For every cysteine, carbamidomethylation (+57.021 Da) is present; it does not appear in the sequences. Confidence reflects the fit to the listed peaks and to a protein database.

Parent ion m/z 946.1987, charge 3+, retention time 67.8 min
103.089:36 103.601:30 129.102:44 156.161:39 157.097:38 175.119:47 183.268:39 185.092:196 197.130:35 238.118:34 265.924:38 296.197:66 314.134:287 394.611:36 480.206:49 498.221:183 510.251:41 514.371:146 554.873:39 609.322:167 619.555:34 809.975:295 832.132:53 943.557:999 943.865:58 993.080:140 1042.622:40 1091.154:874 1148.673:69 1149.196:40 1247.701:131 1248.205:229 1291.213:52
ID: ASPSPTDPVVPAVPIGPPPAGFRDILLR (90%)
Molecular formula: C131H210N34O36; Precursor mass error: +3.4 ppm; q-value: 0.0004; Source protein: Pyruvate carboxylase, mitochondrial (PC, P11498); Observed mass: 2835.574 Da; Order taken from the database: A1-P3, P5-T6, P11-V13, P14-D24
Identified fragments: 943.557: y(18)++ | 1091.154: y(21)++ | 809.975: y(15)++ | 314.134: internal PTD | 1248.205: y(24)++ isotope | 185.092: internal SP | 498.221: internal PSPTD | 609.322: internal PTDPVV | 514.371: y(4)+ | 993.080: y(19)++ | 1247.701: y(24)++ | 1148.673: y(22)++ | 296.197: internal PVV | 1291.213: y(25)++ | 175.119: y(1)+ | 1042.622: y(20)++ | 157.097: internal SP-CO | 197.130: internal PV | 238.118: b(3)-H2O+

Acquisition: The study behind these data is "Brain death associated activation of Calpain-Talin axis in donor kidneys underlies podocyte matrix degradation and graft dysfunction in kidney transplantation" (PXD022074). Sample species: Homo sapiens. Enzymatic digestion was performed using trypsin. Spectra from Q Exactive HF.